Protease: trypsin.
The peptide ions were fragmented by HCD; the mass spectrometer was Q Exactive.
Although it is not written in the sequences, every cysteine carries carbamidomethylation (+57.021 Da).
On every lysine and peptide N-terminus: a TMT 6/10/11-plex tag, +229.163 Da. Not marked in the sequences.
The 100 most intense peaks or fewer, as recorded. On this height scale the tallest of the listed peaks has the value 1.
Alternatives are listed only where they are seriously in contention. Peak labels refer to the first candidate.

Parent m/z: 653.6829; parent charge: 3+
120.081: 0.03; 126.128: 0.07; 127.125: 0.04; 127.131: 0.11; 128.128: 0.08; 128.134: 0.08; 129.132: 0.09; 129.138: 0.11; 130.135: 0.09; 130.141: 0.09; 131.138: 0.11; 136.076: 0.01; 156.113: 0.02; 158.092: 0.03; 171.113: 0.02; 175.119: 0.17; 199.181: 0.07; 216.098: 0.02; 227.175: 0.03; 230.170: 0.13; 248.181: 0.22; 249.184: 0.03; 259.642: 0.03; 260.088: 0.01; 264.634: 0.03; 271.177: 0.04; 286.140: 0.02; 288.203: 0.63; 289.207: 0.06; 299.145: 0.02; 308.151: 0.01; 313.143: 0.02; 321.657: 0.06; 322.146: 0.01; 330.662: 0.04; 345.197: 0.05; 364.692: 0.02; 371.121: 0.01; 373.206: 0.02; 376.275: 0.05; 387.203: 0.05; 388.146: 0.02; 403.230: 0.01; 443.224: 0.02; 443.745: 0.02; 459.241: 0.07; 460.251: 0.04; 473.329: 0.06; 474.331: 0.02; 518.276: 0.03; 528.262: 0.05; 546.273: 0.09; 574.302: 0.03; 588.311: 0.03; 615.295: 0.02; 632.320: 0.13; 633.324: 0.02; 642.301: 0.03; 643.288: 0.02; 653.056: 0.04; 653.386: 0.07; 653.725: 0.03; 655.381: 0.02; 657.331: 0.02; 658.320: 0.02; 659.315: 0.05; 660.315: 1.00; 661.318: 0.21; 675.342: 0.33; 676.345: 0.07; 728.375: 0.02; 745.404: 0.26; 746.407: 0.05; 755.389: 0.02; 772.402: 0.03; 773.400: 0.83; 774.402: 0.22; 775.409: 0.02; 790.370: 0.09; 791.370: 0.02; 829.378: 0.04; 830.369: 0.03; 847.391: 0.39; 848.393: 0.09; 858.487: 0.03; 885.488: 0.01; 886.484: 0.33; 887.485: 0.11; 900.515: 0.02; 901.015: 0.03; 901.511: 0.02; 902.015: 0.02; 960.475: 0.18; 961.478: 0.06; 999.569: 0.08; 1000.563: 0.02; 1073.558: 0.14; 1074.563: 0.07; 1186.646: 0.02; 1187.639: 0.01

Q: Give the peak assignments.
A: [(175.119, "y1 +R"), (288.203, "y2 +L"), (403.230, "y3 +D"), (460.251, "y4 +G"), (588.311, "y5 +Q"), (675.342, "y6 +S"), (790.370, "y7 +D"), (847.391, "y8 +G"), (960.475, "y9 +L"), (1073.558, "y10 +L"), (1186.646, "y11 +I"), (345.197, "b1 +D"), (459.241, "b2 +N"), (546.273, "b3 +S"), (660.315, "b4 +N"), (773.400, "b5 +I"), (886.484, "b6 +I"), (999.569, "b7 +L"), (158.092, "y1-NH3"), (271.177, "y2-NH3"), (443.224, "y4-NH3"), (657.331, "y6-H2O"), (658.320, "y6-NH3"), (829.378, "y8-H2O"), (830.369, "y8-NH3"), (528.262, "b3-H2O"), (642.301, "b4-H2O"), (643.288, "b4-NH3"), (755.389, "b5-H2O"), (518.276, "a3"), (632.320, "a4"), (745.404, "a5"), (858.487, "a6"), (171.113, "int. LG"), (199.181, "int. II-CO"), (216.098, "int. SQ"), (227.175, "int. II"), (260.088, "int. GDS"), (286.140, "int. LGD"), (388.146, "int. GDSQ"), (230.170, "cleaved tag"), (126.128, "reporter ion"), (127.125, "reporter ion"), (127.131, "reporter ion"), (128.128, "reporter ion"), (128.134, "reporter ion"), (129.132, "reporter ion"), (129.138, "reporter ion"), (130.135, "reporter ion"), (130.141, "reporter ion"), (131.138, "reporter ion"), (289.207, "y2 isotope"), (633.324, "a4 isotope"), (661.318, "b4 isotope"), (676.345, "y6 isotope"), (746.407, "a5 isotope"), (774.402, "b5 isotope"), (775.409, "b5 2nd isotope"), (791.370, "y7 isotope"), (848.393, "y8 isotope"), (887.485, "b6 isotope"), (961.478, "y9 isotope"), (1000.563, "b7 isotope"), (1074.563, "y10 isotope"), (1187.639, "y11 isotope")]

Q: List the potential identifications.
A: DNSNIILLGDSQGDLR
Conf.: 99%
Other possibilities: none close